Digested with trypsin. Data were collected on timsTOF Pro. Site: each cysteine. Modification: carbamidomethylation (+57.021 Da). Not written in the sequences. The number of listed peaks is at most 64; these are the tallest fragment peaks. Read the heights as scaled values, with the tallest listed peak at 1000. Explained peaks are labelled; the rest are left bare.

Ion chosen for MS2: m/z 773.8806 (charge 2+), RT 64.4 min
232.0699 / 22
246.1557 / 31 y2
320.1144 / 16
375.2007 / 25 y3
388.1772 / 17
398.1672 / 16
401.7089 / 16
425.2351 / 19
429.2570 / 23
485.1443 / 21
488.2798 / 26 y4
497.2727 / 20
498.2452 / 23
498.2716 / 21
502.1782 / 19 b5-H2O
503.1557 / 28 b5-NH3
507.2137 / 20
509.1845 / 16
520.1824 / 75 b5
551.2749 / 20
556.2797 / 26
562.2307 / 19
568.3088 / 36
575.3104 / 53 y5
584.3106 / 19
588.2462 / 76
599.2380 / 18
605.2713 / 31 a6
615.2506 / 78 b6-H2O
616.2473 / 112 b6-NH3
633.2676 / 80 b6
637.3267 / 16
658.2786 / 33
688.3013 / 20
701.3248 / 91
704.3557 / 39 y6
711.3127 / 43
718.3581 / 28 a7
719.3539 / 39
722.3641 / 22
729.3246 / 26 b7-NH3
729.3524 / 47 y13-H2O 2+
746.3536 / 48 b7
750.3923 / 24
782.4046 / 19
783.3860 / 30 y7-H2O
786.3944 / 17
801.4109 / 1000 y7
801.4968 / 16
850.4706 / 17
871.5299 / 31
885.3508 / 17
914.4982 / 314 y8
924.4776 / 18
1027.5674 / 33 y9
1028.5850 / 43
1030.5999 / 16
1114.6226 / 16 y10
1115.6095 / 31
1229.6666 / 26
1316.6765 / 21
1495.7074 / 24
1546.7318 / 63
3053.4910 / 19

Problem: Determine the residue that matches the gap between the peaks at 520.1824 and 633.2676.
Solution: For a gap of 113.0852, the match is leucine or isoleucine (L/I), with residue mass 113.0841.

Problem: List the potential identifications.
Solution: ACSNSLLPESIEAR
Est. probability: 99%

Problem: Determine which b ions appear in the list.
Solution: b5, b6 and b7.

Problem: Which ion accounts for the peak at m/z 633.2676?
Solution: m/z 633.2676 is due to b6, that is, the first 6 residues (ACSNSL), charge 1+.